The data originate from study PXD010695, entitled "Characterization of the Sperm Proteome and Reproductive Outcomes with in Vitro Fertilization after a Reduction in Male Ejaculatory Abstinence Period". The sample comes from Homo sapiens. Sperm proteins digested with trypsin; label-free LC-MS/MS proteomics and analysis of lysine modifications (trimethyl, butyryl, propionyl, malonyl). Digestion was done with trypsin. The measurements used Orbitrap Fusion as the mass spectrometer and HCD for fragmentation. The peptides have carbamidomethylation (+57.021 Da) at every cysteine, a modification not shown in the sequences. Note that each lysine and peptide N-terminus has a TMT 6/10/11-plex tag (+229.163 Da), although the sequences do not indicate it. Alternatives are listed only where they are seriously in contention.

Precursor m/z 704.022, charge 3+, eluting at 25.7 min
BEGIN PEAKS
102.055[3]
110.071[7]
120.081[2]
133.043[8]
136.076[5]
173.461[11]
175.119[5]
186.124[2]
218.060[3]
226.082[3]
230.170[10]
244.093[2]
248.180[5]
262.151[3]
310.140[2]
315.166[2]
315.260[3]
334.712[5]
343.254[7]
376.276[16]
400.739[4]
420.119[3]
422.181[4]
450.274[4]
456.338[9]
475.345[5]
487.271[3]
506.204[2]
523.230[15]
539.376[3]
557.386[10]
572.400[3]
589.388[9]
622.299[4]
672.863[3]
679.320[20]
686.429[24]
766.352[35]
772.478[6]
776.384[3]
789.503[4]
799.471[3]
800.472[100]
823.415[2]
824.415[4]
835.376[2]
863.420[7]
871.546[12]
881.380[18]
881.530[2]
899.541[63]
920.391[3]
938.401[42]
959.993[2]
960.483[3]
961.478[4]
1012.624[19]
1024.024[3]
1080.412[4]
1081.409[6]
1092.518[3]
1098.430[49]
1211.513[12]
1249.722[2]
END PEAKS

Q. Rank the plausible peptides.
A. ILTENVICGN(deam)SGVTCSR
Assignment confidence: 0.99

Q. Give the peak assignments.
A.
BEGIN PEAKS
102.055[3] [Imm-E]
110.071[7] [unassigned]
120.081[2] [unassigned]
133.043[8] [Imm-C(cam)]
136.076[5] [unassigned]
173.461[11] [unassigned]
175.119[5] [y1]
186.124[2] [unassigned]
218.060[3] [int. CG]
226.082[3] [int. EN-H2O]
230.170[10] [intact tag]
244.093[2] [int. EN]
248.180[5] [unassigned]
262.151[3] [y2]
310.140[2] [unassigned]
315.166[2] [unassigned]
315.260[3] [a1]
334.712[5] [unassigned]
343.254[7] [b1]
376.276[16] [unassigned]
400.739[4] [unassigned]
420.119[3] [int. CGN(deam)S]
422.181[4] [y3]
450.274[4] [unassigned]
456.338[9] [b2]
475.345[5] [unassigned]
487.271[3] [unassigned]
506.204[2] [y4-NH3]
523.230[15] [y4]
539.376[3] [b3-H2O]
557.386[10] [b3]
572.400[3] [unassigned]
589.388[9] [unassigned]
622.299[4] [y5]
672.863[3] [unassigned]
679.320[20] [y6]
686.429[24] [b4]
766.352[35] [y7]
772.478[6] [a5]
776.384[3] [unassigned]
789.503[4] [unassigned]
799.471[3] [unassigned]
800.472[100] [b5]
823.415[2] [unassigned]
824.415[4] [unassigned]
835.376[2] [unassigned]
863.420[7] [unassigned]
871.546[12] [a6]
881.380[18] [y8]
881.530[2] [b6-H2O]
899.541[63] [b6]
920.391[3] [y9-H2O]
938.401[42] [y9]
959.993[2] [unassigned]
960.483[3] [unassigned]
961.478[4] [unassigned]
1012.624[19] [b7]
1024.024[3] [unassigned]
1080.412[4] [y10-H2O]
1081.409[6] [y10-NH3]
1092.518[3] [unassigned]
1098.430[49] [y10]
1211.513[12] [y11]
1249.722[2] [unassigned]
END PEAKS